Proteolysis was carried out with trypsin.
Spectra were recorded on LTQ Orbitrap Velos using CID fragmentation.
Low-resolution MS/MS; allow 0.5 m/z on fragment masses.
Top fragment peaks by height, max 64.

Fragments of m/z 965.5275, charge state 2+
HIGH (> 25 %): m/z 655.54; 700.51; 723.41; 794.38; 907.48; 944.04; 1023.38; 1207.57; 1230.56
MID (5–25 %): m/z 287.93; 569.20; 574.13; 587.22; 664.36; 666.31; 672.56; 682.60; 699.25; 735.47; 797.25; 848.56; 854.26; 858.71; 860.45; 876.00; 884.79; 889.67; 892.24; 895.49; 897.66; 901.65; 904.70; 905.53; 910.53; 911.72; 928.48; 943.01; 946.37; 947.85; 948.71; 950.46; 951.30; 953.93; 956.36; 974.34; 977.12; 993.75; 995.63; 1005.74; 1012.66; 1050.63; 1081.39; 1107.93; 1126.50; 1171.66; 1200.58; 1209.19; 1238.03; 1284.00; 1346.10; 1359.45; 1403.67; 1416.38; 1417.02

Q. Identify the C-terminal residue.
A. Lysine (K)

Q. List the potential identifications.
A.
1. ITGEIWPLILAGGNSNFK - 99%

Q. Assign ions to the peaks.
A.
y12	1230.56
y9	907.48
b9	1023.38
y8	794.38
y7	723.41
b6	700.51
b11	1207.57
b8	910.53
y13	1417.02
b8 isotope	911.72
b7	797.25
y6	666.31
y16^2	858.71

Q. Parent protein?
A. Rhamnogalacturonase A/B/Epimerase-like pectate lyase domain-containing protein (BN1708_007147, A0A0G4MRA7), residues 478 to 495 (not unique: other genes encoding it, 4).

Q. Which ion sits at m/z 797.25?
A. It is b7 at m/z 797.25: the first 7 residues (ITGEIWP), charge 1+.

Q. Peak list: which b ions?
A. b6, b7, b8, b9 and b11.

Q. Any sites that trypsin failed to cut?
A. Zero.